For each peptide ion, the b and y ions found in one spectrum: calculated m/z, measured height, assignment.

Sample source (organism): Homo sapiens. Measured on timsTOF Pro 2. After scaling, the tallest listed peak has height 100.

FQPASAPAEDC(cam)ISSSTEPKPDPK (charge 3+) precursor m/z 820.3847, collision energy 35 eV
244.166 [28%] y2
276.134 [55%] b2
359.193 [19%] y3
373.187 [5%] b3
444.224 [4%] b4
456.245 [8%] y4
499.761 [11%] y9++
602.293 [14%] b6
681.393 [17%] y6
810.436 [4%] y7
929.430 [12%] y17++
964.949 [12%] y18++
998.515 [8%] y9
1008.465 [16%] y19++
1043.984 [17%] y20++
1050.981 [26%] b20++
1092.510 [100%] y21++
1108.494 [11%] b21++
1172.579 [17%] y11
1285.663 [14%] y12
1374.599 [4%] b13
1445.694 [4%] y13
1560.721 [10%] y14

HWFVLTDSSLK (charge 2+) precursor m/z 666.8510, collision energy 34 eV
324.146 [98%] b2
347.229 [65%] y3
434.261 [23%] y4
471.214 [33%] b3
549.288 [100%] y5
570.282 [16%] b4
650.336 [62%] y6
683.366 [14%] b5
763.420 [79%] y7
784.414 [42%] b6
862.488 [11%] y8
899.441 [33%] b7
1009.556 [59%] y9
1073.505 [36%] b9
1195.636 [83%] y10

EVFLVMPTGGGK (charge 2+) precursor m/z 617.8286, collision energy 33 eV
229.118 [23%] b2
261.156 [42%] y3
318.177 [18%] y4
376.187 [23%] b3
419.225 [19%] y5
489.271 [13%] b4
516.278 [100%] y6
588.339 [21%] b5
647.318 [59%] y7
746.387 [36%] y8
859.471 [15%] y9
1006.539 [49%] y10